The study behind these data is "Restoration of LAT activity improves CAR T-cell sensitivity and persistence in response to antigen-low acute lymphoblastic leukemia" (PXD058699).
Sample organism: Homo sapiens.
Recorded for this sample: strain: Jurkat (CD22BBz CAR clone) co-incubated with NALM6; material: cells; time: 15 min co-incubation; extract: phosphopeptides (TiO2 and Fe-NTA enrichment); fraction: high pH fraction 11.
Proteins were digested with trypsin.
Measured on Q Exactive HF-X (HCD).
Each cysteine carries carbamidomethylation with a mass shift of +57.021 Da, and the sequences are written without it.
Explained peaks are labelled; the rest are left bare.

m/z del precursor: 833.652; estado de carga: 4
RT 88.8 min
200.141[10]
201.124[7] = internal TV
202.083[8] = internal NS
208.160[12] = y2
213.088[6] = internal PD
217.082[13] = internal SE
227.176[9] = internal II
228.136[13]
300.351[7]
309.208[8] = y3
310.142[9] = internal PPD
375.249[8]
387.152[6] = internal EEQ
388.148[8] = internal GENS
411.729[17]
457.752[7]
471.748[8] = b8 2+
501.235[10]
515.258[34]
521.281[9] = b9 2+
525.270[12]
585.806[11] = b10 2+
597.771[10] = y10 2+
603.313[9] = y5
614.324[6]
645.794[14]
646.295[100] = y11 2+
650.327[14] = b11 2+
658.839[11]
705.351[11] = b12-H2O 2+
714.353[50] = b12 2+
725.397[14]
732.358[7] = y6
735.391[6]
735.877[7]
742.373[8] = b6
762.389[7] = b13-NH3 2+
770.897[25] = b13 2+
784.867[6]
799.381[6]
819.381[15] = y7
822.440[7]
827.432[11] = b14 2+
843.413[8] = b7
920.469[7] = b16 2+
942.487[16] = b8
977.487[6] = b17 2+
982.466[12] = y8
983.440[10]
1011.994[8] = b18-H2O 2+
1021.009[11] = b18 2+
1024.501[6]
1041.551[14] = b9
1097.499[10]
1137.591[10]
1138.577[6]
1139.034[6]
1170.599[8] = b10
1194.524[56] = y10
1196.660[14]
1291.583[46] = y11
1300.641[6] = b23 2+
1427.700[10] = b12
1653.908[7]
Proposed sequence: K(+4)DIDHETVVEEQIIGENSPPDYSEYMTGK(+4) (prob. 0.99)
Chemical formula: C143H211[2H]8N35O54S
Intensity explained: 69%
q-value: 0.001
Protein's organism: Homo sapiens
Observed mass: 3330.579 Da
Stretches of unproven order: K1-E6, G15-E16, P20-D21, Y25-M26, G28-K29